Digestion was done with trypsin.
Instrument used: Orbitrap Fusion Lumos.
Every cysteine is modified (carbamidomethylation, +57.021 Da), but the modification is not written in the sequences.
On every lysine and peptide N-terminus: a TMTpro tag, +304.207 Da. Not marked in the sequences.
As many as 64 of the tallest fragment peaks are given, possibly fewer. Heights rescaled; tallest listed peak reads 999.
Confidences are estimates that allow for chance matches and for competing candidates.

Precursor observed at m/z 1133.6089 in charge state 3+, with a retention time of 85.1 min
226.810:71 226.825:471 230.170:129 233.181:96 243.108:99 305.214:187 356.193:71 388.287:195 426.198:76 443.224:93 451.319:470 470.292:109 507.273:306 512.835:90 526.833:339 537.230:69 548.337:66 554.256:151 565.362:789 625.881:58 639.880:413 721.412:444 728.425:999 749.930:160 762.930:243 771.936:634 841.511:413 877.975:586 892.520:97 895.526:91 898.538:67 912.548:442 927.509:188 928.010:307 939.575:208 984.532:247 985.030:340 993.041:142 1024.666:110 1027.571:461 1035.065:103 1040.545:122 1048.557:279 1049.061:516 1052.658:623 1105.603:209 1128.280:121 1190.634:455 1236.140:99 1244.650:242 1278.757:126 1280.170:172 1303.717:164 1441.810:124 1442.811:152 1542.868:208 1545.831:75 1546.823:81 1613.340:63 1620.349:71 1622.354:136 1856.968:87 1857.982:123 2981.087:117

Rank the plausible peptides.
#1 SDKLPEYTPDVNQLYDALYNK (prob. 0.99)

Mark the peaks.
internal NQ = 243.108, intact tag = 305.214, internal NQL = 356.193, internal PDVN = 426.198, y(1) = 451.319, b(3)^2 = 470.292, b(2) = 507.273, b(4)^2 = 526.833, y(2)-NH3 = 548.337, internal PDVNQ = 554.256, y(2) = 565.362, b(6)^2 = 639.880, b(7)^2 = 721.412, y(3) = 728.425, b(8)-H2O^2 = 762.930, b(8)^2 = 771.936, y(4) = 841.511, b(10)^2 = 877.975, y(5)-NH3 = 895.526, y(5) = 912.548, b(11)^2 = 927.509, b(11)^2 13C = 928.010, b(3) = 939.575, b(12)^2 = 984.532, b(12)^2 13C = 985.030, a(4) = 1024.666, y(6) = 1027.571, b(13)^2 = 1048.557, b(13)^2 13C = 1049.061, b(4) = 1052.658, y(7) = 1190.634, b(6) = 1278.757, y(8) = 1303.717, b(7) = 1441.810, b(7) 13C = 1442.811, b(8) = 1542.868, y(10) = 1545.831, y(10) 13C = 1546.823, y(13) = 1856.968, y(13) 13C = 1857.982

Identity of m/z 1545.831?
Peak at m/z 1545.831, assigned y(10): the last 10 residues (NQLYDALYNK), charge 1+.